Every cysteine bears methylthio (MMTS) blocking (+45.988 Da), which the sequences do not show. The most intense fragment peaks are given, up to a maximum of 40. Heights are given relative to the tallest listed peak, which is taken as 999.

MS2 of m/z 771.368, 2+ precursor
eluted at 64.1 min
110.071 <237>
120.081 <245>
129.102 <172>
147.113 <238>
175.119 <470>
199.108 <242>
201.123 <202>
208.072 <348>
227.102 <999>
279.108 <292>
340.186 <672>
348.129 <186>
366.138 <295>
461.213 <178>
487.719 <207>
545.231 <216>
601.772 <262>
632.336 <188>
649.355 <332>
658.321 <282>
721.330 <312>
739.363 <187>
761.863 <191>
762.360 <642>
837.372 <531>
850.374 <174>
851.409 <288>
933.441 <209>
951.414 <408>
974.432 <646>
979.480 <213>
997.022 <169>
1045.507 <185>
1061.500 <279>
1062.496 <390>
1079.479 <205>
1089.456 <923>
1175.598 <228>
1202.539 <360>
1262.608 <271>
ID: SSQM[+15.9949]LQM[+15.9949]LESSLR
ID confidence: toss-up, 50%
Other candidates: SLCGVGPRFVRCR, long shot, 10%
Precursor neutral mass: 1540.721 Da
Interpreted peaks under the best match:
175.119: y1
545.231: b5-H2O
762.360: precursor-H2O++
951.414: b8
979.480: y8

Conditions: The specimen is from Rattus norvegicus. Sample conditions: strain: BXH6 recombinant inbred; material: liver; genotype: Tuft1 nonsense mutant. The digest was prepared with trypsin. Which instrument and fragmentation? Orbitrap Exploris 480 and HCD.